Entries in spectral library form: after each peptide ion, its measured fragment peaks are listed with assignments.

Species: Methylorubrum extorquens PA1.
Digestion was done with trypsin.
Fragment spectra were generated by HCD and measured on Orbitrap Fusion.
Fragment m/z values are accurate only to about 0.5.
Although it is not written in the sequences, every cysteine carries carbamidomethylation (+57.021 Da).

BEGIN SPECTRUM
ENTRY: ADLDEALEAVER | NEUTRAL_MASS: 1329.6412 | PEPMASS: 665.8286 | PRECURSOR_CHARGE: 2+
m/z	intensité	attribution
157.20	11	y1-18
159.13	13	a2
169.08	12	b2-18
175.12	33	y1
187.13	29	b2
201.09	13
229.24	31
245.12	11
294.17	14
300.05	20	b3
304.06	23	y2
316.06	27
344.06	10
358.05	11
369.08	14
397.19	12	b4-18
403.19	12	y3
415.29	18	b4
419.17	14
429.28	16
474.20	57	y4
475.36	20	y4 isotope
496.23	14
544.42	13
603.36	100	y5
604.24	21	y5 isotope
615.45	10
637.48	12
644.43	12
648.61	10
701.48	43
702.48	25
716.45	93	y6
717.52	17	y6 isotope
787.45	80	y7
788.44	24	y7 isotope
916.50	38	y8
917.48	16	y8 isotope
1031.56	49	y9
1032.59	17	y9 isotope
END SPECTRUM
Match probability: 0.99

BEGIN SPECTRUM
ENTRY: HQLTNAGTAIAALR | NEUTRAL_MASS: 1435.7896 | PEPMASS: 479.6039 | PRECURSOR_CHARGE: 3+
m/z	intensité	attribution
157.23	16
175.16	20	y1
266.14	12	b2
272.13	15
274.16	14
288.43	12
333.29	16	b6^2+
359.32	21	y3
360.80	12
373.10	39
374.20	10
379.04	12
403.19	13	b8-18^2+
416.43	17
424.69	54
425.38	13
430.29	100	y4
431.28	15	y4 isotope
438.76	24	b9-18^2+
462.19	13	b4-18
473.68	19	precursor-18^3+
486.41	59
487.46	21
537.20	15
543.38	45	y5
544.46	15	y5 isotope
555.55	10
585.47	38
586.37	12
594.40	19	b5
614.41	21	y6
665.31	17	b6
686.69	13
687.49	12
754.56	15
801.52	16
802.55	13
805.45	13	b8-18
858.56	28
859.61	31
END SPECTRUM
Match probability: 0.99

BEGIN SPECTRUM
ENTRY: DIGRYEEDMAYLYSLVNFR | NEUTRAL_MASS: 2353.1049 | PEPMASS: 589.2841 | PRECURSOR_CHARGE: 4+
m/z	intensité	attribution
119.16	7
136.05	100	Imm-Y
173.00	9
175.13	5	y1
185.01	5
201.13	55	a2
229.12	13	b2
249.22	9
268.42	5	y4^2+
325.09	8
346.39	10
436.21	33	y3
440.92	5
477.08	5
489.96	6	b8^2+
500.24	7
535.28	50	y4
536.35	17	y4 isotope
541.41	10
555.31	9	b9^2+
583.34	8
591.84	6
648.45	25	y5
649.53	9	y5 isotope
672.35	13	b11^2+
673.26	5
735.44	38	y6
736.48	17	y6 isotope
750.28	11
898.57	27	y7
899.54	11	y7 isotope
952.49	7
978.52	7	b8
1011.80	6
1115.71	9
1163.43	6	b10-17
1180.68	10	b10
1181.52	11
1182.52	6
1343.58	6	b11
END SPECTRUM
Match probability: 0.99

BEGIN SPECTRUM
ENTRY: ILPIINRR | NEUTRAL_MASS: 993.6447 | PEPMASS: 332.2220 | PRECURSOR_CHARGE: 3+
m/z	intensité	attribution
120.31	11
129.26	6
130.24	6
136.20	8
158.03	7
175.09	75	y1
176.11	7
183.12	34
199.20	49	a2
211.17	10
222.19	6
257.02	7
274.12	36
275.16	6
279.53	13	y4^2+
302.04	35
303.05	9
306.43	7
310.84	10
319.08	36
336.41	26	y5^2+
346.97	5
373.10	5
376.11	8
384.88	100	y6^2+
385.84	6
401.24	6
402.28	6
418.20	7
427.11	6
428.15	6
436.18	6
441.54	9	y7^2+
445.27	5	y3
541.32	23	y4-17
542.32	8	y4-17 isotope
549.30	8
558.31	5	y4
612.41	6
654.48	15	y5-17
END SPECTRUM
Match probability: 0.99

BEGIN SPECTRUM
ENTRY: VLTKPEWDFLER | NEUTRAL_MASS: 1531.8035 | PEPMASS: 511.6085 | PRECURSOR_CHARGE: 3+
m/z	intensité	attribution
120.19	26	Imm-F
129.17	100
158.99	12	Imm-W
175.07	24	y1
185.22	82	a2
186.24	17
199.04	12
212.17	13
213.14	34	b2
227.01	19
230.17	22
284.19	27
304.04	10	y2
343.39	9
369.23	24
397.18	17
417.22	17	y3
418.42	10
518.29	12
528.50	17
546.46	87	y8^2+
547.41	14
564.37	29	y4
565.36	12	y4 isotope
610.62	31	y9^2+
624.72	15
625.48	11
651.94	9	y10-18^2+
661.24	22	y10^2+ or y5-18
679.42	20	y5
685.39	12
686.39	11
708.99	13
717.52	20	y11^2+
865.55	28	y6
866.54	18	y6 isotope
994.40	10	y7
1091.56	80	y8
1092.57	99
1093.56	19
END SPECTRUM
Match probability: 0.99